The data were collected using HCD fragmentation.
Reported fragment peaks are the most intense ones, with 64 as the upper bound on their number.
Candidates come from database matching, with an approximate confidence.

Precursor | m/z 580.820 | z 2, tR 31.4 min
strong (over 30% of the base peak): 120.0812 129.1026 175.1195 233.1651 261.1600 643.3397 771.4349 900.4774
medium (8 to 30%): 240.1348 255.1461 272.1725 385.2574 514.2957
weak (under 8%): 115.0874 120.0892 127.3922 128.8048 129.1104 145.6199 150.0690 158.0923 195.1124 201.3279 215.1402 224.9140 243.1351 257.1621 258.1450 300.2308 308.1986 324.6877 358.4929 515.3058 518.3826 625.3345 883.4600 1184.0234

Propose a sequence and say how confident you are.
{"FLEKEELPR": 0.99}

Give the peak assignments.
imm F: 120.0812
y1-NH3: 158.0923
y1: 175.1195
internal-LE-CO: 215.1402
a2: 233.1651
internal-EK-H2O: 240.1348
internal-LE: 243.1351
y2-NH3: 255.1461
internal-EK: 258.1450
b2: 261.1600
y2: 272.1725
y3: 385.2574
y4: 514.2957
y5-H2O: 625.3345
y5: 643.3397
y6: 771.4349
y7-NH3: 883.4600
y7: 900.4774

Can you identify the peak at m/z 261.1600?
What appears at m/z 261.1600 is b2, namely the first 2 residues (FL), charge 1+.

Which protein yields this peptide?
Sorting nexin-1 (SNX1, Q13596), residues 264 to 272.

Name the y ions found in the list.
y1, y2, y3, y4, y5, y6 and y7.